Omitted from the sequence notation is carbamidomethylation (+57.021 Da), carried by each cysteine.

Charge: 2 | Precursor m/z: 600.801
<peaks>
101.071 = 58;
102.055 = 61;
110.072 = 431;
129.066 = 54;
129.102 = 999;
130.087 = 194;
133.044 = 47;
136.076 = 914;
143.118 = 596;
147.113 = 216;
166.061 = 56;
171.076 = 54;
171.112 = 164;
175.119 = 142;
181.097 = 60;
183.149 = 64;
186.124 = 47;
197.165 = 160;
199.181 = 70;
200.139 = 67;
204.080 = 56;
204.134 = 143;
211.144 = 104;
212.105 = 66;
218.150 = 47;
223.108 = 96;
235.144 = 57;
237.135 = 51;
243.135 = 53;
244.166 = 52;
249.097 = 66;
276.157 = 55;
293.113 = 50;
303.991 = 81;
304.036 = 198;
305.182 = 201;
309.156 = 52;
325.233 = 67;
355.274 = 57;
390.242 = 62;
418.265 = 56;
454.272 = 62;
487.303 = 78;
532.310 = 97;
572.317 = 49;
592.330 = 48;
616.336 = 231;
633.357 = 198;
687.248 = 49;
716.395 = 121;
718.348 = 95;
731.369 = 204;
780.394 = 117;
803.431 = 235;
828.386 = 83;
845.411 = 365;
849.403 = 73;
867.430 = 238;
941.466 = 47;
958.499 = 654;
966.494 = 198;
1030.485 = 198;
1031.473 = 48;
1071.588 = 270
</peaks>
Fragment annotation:
mz,ion
147.113,y1 +K
204.134,y2 +G
305.182,y3 +T
418.265,y4 +L
532.310,y5 +N
633.357,y6 +T
780.394,y7 +M[Oxidation]
867.430,y8 +S
1030.485,y9 +Y
171.112,b2 +AV
129.102,y1-H2O
130.087,y1-NH3
186.124,y2-H2O
616.336,y6-NH3
716.395,y7-CH4SO
803.431,y8-CH4SO
849.403,y8-H2O
966.494,y9-CH4SO
143.118,a2
136.076,imm(Y)
Rank 1: AVYSM[Oxidation]TNLTGK
Probability: 99%
Formula: C51H85N13O18S; Matched intensity: 53%; Cleavages seen: 9 of 10; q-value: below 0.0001; Protein match: Outer membrane protein (HCBAA847_0961, A0AAI8MM87); Protein positions: 263-273; Protein's organism: Helicobacter cinaedi; Observed mass: 1199.587 Da

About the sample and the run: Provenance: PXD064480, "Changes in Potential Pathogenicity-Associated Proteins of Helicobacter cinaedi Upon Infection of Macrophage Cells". Taxonomy: Helicobacter cinaedi CCUG 18818 = ATCC BAA-847. Digestion enzyme: trypsin. Instrument of acquisition: Q Exactive HF.